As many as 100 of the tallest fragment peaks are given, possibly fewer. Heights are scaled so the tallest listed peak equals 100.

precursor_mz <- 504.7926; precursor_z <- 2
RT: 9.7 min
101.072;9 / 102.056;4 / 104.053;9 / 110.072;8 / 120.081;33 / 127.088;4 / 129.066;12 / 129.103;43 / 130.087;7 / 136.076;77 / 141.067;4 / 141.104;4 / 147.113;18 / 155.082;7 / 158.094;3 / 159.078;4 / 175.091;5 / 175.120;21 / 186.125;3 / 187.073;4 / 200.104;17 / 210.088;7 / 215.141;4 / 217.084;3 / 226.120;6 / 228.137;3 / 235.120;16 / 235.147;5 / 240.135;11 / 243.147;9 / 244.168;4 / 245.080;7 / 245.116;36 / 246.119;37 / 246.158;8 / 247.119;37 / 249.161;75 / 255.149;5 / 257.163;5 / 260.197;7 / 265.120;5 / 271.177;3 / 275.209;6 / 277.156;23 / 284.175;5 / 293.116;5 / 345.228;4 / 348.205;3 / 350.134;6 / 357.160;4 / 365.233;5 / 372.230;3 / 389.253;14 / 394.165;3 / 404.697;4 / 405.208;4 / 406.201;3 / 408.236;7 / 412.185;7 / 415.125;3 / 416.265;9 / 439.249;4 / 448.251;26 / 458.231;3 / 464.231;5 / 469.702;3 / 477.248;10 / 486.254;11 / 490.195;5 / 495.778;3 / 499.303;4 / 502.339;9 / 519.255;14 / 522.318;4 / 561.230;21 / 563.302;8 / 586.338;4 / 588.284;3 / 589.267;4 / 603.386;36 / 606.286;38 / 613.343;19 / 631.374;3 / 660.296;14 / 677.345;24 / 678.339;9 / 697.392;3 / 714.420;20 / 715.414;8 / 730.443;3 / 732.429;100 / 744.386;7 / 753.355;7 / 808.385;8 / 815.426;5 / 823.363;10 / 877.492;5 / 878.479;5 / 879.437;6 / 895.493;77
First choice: IYETLNKK (prob. 50%); or IYETINKK (prob. 50%)
Peak labels for the first candidate:
102.06  immonium E
129.10  y1-H2O
130.09  y1-NH3
136.08  immonium Y
147.11  y1
215.14  internal TL
228.14  internal LN
243.15  internal NK
249.16  a2
265.12  internal YE-CO
275.21  y2
277.16  b2
293.12  internal YE
372.23  y3-NH3
389.25  y3
394.17  internal YET
406.20  b3
439.25  y7-H2O++
448.25  y7++
502.34  y4
603.39  y5
714.42  y6-H2O
732.43  y6
895.49  y7

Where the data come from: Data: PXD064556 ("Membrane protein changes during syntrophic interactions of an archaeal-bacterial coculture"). The study covers Nitratidesulfovibrio vulgaris str. Hildenborough and Methanococcus maripaludis S2. Sample conditions: material: whole cells; medium: CCMA medium, anaerobic, 37 °C; time: stationary phase. Digested with trypsin. How were the spectra acquired? On Orbitrap Exploris 480, using HCD.